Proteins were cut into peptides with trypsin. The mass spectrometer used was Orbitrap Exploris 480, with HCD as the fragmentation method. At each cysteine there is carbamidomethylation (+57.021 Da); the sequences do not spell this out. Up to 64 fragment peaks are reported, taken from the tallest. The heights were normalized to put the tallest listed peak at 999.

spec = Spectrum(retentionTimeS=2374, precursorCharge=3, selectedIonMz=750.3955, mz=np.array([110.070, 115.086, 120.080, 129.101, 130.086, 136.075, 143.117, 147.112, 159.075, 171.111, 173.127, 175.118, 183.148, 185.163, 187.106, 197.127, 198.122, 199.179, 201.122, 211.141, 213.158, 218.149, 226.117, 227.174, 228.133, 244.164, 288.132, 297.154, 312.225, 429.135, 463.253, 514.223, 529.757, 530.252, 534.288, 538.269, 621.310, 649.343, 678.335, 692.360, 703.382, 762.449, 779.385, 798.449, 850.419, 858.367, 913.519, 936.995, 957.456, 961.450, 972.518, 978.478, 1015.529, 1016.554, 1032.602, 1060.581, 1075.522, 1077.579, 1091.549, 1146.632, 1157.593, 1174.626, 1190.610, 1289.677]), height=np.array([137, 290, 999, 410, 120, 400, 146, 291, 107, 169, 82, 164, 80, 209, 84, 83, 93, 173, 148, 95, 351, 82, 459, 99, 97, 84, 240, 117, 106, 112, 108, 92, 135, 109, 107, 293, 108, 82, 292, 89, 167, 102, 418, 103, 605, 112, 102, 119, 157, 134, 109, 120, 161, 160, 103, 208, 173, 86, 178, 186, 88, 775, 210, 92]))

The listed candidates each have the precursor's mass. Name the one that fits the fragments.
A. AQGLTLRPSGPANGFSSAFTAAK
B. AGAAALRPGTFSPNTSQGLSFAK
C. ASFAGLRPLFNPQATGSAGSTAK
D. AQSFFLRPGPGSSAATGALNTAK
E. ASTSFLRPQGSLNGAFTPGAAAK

C: ASFAGLRPLFNPQATGSAGSTAK. Totals of matched b and y ions: 2 for A, 3 for B, 18 for C, 3 for D and 3 for E.

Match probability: 0.99
Fragment ions:
* 120.08 = F immonium
* 129.10 = y1-H2O
* 130.09 = y1-NH3
* 143.12 = internal GL-CO
* 147.11 = y1
* 159.08 = b2
* 171.11 = internal GL
* 183.15 = internal PL-CO
* 198.12 = internal PQ-CO
* 201.12 = y2-NH3
* 211.14 = internal PL
* 218.15 = y2
* 226.12 = internal PQ
* 288.13 = b3-H2O
* 297.15 = internal PQA
* 463.25 = y5
* 529.76 = y12-NH3++
* 534.29 = y6
* 538.27 = y12++
* 621.31 = y7
* 678.34 = y8
* 703.38 = b7
* 779.39 = y9
* 850.42 = y10
* 913.52 = b9
* 937.00 = y19++
* 961.45 = y11-NH3
* 972.52 = y20++
* 978.48 = y11
* 1060.58 = b10
* 1075.52 = y12
* 1146.63 = a11
* 1157.59 = b11-NH3
* 1174.63 = b11